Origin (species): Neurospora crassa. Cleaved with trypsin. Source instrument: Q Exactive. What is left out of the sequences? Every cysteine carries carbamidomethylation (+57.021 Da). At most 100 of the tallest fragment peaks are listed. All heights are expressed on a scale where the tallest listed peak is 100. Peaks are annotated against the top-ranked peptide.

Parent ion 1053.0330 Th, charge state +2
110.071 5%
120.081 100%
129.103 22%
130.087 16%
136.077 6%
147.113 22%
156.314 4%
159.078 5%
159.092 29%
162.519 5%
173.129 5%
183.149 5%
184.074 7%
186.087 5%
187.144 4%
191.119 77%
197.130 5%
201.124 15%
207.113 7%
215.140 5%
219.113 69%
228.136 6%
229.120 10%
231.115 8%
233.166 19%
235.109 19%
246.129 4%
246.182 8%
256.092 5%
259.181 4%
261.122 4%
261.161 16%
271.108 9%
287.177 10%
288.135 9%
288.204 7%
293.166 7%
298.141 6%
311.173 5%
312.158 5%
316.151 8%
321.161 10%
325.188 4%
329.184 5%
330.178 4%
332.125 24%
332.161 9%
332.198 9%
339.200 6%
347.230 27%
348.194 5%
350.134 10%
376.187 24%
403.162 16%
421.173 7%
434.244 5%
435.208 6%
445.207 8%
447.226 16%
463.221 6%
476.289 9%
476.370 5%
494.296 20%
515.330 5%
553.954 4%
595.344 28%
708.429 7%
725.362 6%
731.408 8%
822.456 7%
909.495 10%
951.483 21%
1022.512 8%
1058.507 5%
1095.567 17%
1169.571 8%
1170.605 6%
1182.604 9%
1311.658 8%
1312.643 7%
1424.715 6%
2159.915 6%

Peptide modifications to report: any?
None to report.

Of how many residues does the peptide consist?
Residue count: 18.

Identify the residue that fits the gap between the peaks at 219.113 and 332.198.
Delta = 113.085; match: leucine or isoleucine (L/I) (residue mass 113.084).

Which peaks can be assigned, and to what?
| m/z | ion |
|---|---|
| 120.081 | F immonium |
| 129.103 | y1-18 |
| 130.087 | y1-17 |
| 147.113 | y1 |
| 159.092 | W immonium |
| 173.129 | internal TV-28 |
| 187.144 | internal LT-28 |
| 191.119 | a2 |
| 197.130 | internal LT-18 |
| 201.124 | internal TV |
| 207.113 | internal SF-28 |
| 215.140 | internal LT |
| 219.113 | b2 |
| 228.136 | internal NL |
| 229.120 | internal LD |
| 233.166 | internal FL-28 |
| 235.109 | internal SF |
| 246.182 | y2 |
| 261.161 | internal FL |
| 298.141 | internal LDS-18 |
| 311.173 | internal NLT-18 |
| 316.151 | internal LDS |
| 329.184 | internal NLT |
| 332.125 | internal DSF-18 |
| 332.198 | b3 |
| 347.230 | y3 |
| 348.194 | internal SFI |
| 350.134 | internal DSF |
| 376.187 | internal FLD |
| 403.162 | internal ESW |
| 447.226 | b4 |
| 463.221 | internal FLDS |
| 476.289 | y4-18 |
| 494.296 | y4 |
| 595.344 | y5 |
| 708.429 | y6 |
| 822.456 | y7 |
| 909.495 | y8 |
| 1095.567 | y9 |
| 1182.604 | y10 |
| 1311.658 | y11 |
| 1424.715 | y12 |

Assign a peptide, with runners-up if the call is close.
AFLDSFIESWSNLTFTVK
Assignment confidence: 0.99

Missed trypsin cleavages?
None present.

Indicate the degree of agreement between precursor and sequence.
Theoretical m/z = 1053.0331, thus error = -0.1 ppm.